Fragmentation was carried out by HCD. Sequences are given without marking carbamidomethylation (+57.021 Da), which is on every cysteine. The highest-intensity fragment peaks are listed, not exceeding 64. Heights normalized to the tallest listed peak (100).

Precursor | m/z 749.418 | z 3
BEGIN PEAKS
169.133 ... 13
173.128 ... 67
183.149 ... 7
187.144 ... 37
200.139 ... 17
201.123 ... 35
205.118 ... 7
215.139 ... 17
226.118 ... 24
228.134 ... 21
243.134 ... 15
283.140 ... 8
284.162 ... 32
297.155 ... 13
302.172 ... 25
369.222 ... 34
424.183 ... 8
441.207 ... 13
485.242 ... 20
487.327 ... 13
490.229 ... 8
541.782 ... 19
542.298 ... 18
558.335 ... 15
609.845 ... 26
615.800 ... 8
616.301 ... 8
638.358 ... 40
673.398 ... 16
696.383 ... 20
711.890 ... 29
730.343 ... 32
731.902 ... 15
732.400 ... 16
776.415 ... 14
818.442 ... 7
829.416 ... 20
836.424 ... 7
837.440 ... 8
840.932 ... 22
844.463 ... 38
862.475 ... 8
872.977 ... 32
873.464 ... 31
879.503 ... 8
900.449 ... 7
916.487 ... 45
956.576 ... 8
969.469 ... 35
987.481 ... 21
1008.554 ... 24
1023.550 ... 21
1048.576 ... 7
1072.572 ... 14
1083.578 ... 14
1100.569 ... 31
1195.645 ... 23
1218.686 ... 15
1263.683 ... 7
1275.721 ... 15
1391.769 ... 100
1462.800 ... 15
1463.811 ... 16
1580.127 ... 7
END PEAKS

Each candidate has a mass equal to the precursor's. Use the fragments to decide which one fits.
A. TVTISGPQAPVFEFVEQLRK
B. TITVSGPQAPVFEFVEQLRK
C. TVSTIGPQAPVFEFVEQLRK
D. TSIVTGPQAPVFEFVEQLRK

A fits best. Matching b and y ions: 13 for A, 11 for B, 11 for C and 10 for D.

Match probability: 0.90
Annotation: 173.128 (a(2)) | 187.144 (internal TI-CO) | 200.139 (y(3)-NH3(2+)) | 201.123 (b(2)) | 215.139 (internal TI) | 226.118 (internal PQ) | 283.140 (internal GPQ) | 284.162 (b(3)-H2O) | 297.155 (internal PQA) | 302.172 (b(3)) | 424.183 (internal FEF) | 638.358 (b(7)-H2O) | 673.398 (y(5)) | 696.383 (y(11)(2+)) | 731.902 (y(12)(2+)) | 732.400 (y(12)(2+) iso1) | 837.440 (b(9)-H2O) | 844.463 (y(14)(2+)) | 872.977 (y(15)(2+)) | 916.487 (y(16)(2+)) | 1023.550 (y(18)(2+)) | 1048.576 (y(8)) | 1195.645 (y(9)) | 1391.769 (y(11)) | 1462.800 (y(12)) | 1463.811 (y(12) iso1)